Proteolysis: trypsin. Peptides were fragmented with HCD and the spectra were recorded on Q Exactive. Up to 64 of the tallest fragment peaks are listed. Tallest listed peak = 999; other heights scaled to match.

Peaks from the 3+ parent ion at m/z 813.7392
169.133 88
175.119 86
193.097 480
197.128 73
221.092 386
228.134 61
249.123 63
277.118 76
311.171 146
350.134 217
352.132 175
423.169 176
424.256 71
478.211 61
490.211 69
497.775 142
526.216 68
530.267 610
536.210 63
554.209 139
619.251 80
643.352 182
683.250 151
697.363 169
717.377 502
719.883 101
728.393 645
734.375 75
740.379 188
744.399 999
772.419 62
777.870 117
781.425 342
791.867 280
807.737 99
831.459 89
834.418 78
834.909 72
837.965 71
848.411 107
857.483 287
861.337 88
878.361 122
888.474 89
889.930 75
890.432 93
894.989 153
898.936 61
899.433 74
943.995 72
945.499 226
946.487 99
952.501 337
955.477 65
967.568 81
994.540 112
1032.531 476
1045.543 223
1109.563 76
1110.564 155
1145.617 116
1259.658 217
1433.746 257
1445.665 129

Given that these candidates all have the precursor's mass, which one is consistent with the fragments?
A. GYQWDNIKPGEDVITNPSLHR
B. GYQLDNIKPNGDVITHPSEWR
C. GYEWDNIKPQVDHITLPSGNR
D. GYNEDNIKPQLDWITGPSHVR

C

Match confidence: secure, 99%
Fragment assignments:
- 175.119: y1
- 193.097: a2
- 221.092: b2
- 228.134: int(NI)
- 350.134: b3
- 497.775: y9^2
- 530.267: y5
- 536.210: b4
- 643.352: y6
- 697.363: y18^3
- 717.377: y13^2
- 740.379: y19^3
- 744.399: y7
- 772.419: y14-H2O^2
- 781.425: y14^2
- 791.867: b13^2
- 807.737: parent-H2O^3
- 837.965: y15^2
- 848.411: b14^2
- 857.483: y8
- 861.337: b7-NH3
- 878.361: b7
- 889.930: b15-H2O^2
- 890.432: b15-H2O^2+i
- 894.989: y16^2
- 898.936: b15^2
- 899.433: b15^2+i
- 943.995: y17-NH3^2
- 952.501: y17^2
- 955.477: b16^2
- 994.540: y9
- 1045.543: y18^2
- 1109.563: y10
- 1433.746: y13
- 1445.665: b12
Likely interfering peptide: TAPVNLSGGSLEDVIR/2 at m/z 814.44, with y7 831.459, y8 888.474, y9 945.499, y10 1032.531, y11 1145.617, y12 1259.658